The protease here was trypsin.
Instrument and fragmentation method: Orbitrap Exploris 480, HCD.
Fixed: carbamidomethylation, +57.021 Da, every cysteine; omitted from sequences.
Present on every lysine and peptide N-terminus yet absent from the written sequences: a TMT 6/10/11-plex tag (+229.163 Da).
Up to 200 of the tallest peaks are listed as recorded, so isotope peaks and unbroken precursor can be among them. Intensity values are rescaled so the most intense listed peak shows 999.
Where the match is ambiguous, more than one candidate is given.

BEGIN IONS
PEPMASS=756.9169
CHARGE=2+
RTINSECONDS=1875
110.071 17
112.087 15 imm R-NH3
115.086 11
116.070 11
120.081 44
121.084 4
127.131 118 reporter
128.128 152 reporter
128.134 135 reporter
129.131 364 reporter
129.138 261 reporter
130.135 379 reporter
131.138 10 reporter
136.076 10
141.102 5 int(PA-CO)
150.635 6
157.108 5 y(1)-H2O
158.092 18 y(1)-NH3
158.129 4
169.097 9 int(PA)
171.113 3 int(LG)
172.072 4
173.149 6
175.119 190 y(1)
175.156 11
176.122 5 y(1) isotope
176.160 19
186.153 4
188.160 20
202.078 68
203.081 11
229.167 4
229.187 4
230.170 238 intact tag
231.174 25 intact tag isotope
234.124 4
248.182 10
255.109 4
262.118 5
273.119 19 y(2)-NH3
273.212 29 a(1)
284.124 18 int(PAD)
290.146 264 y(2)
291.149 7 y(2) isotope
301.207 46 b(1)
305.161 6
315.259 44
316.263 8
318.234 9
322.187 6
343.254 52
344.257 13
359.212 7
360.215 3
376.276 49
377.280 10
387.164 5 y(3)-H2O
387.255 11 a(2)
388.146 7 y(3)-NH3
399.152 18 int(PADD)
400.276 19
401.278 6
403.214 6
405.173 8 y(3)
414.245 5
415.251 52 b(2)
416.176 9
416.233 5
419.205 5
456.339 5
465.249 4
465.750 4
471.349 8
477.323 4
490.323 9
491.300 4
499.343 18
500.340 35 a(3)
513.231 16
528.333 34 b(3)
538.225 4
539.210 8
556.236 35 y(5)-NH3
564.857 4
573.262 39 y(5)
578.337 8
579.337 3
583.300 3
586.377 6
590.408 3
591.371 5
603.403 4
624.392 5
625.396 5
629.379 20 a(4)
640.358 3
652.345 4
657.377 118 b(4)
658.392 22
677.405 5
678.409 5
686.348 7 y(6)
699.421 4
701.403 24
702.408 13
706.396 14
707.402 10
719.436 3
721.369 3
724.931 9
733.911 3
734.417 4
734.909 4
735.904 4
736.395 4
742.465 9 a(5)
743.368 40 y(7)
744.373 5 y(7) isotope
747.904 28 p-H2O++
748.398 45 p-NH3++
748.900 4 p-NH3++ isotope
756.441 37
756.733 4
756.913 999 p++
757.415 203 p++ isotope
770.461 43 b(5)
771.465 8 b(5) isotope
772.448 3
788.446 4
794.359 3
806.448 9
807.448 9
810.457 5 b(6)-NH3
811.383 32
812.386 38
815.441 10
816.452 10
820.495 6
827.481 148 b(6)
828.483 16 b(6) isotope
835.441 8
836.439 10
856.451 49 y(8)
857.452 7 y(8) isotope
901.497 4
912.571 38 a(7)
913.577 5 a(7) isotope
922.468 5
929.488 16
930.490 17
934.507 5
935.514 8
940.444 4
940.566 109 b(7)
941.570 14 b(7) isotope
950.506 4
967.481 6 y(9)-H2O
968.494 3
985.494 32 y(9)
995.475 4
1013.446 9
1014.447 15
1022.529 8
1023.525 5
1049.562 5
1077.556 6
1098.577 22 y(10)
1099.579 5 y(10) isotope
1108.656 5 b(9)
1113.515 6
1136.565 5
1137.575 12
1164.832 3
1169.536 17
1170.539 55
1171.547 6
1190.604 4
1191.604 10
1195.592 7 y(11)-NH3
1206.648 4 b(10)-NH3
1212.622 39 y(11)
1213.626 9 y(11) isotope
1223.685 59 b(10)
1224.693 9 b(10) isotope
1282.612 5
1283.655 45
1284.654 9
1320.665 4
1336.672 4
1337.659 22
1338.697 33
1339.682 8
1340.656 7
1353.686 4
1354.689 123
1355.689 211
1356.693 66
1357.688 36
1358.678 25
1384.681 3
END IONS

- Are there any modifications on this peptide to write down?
  The answer is no.

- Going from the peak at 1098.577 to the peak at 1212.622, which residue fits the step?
  Subtraction gives 114.045, which matches the residue mass of asparagine (N) (114.043).

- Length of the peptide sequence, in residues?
  A total of 12 residues.

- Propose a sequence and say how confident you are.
  ANLELGLPADDR
Confidence in the match: 0.99